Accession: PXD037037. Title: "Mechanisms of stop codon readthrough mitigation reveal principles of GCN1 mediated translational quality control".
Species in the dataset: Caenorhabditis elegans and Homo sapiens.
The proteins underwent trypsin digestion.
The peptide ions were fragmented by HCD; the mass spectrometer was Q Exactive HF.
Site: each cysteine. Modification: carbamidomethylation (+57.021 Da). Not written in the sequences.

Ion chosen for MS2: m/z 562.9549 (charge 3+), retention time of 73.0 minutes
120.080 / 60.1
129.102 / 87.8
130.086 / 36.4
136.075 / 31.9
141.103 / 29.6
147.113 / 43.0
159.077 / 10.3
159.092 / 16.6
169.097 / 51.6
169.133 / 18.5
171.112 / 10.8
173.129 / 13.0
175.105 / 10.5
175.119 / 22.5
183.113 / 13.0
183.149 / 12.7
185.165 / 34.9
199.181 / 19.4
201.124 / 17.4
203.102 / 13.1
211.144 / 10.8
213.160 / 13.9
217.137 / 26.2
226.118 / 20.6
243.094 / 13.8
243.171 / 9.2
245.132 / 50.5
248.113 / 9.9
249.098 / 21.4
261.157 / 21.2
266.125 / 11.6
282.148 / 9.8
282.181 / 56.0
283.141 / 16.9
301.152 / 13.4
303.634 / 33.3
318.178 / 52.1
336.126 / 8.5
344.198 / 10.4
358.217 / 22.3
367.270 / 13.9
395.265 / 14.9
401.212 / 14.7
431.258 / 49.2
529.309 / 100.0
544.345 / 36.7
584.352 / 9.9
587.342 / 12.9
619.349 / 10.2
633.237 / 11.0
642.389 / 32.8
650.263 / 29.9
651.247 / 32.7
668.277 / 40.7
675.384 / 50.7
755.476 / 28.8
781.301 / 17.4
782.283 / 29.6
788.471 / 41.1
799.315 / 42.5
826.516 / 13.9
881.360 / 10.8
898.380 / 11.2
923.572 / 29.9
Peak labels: {"147.113": "y1", "261.157": "y2", "318.178": "y3", "431.258": "y4", "544.345": "y5", "675.384": "y6", "788.471": "y7", "266.125": "b2", "668.277": "b6", "799.315": "b7", "898.380": "b8", "129.102": "y1-18", "130.086": "y1-17", "301.152": "y3-17", "248.113": "b2-18", "249.098": "b2-17", "336.126": "b3-17", "650.263": "b6-18", "651.247": "b6-17", "781.301": "b7-18", "782.283": "b7-17", "881.360": "b8-17", "344.198": "int. MVI", "358.217": "int. IML"}
Ranked matches:
  QHSNSNMVIMLIGNK picked at isotope +1 (probable, 90%)
PTMs: none
Explained intensity: 44%
Likely also present: TTPALLPLSGR, charge 2, m/z 563.33; its peaks: y1 175.119, b2 203.102, y5 529.309, y6 642.389, y7 755.476, y8 826.516, y9 923.572